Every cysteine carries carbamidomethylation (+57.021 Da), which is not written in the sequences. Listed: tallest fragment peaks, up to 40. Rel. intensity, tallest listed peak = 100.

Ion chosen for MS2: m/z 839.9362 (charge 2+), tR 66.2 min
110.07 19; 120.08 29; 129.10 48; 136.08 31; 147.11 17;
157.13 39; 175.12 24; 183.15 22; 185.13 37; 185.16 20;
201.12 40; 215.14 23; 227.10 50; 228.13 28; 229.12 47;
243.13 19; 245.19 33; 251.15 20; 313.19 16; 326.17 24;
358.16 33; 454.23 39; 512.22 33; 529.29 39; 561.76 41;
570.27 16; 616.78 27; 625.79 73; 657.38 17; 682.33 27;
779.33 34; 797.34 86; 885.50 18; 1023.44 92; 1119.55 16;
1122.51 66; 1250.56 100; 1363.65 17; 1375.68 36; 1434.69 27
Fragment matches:
imm. H	110.07
int IA-28	157.13
int IA	185.13
int EV-28	201.12
int PE	227.10
int VQ	228.13
int EV	229.12
y2	245.19
b2	251.15
int QIA	313.19
int PEV	326.17
int PEVQ	454.23
b10^2+	512.22
b11^2+	561.76
b12-18^2+	616.78
b12^2+	625.79
b13^2+	682.33
b8-18	779.33
b8	797.34
b10	1023.44
b11	1122.51
b12	1250.56
b13	1363.65
b14	1434.69
Interpretation: LHEGDTGSPEVQIAIL, 90%
Modifications: none | Calculated monoisotopic mass: 1677.8574 Da | Bond coverage: 7 of 15 | Peptide ends: one end was not made by the enzyme

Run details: Peptides were produced with trypsin as the protease. The spectra come from Orbitrap Exploris 480, and fragmentation was by HCD.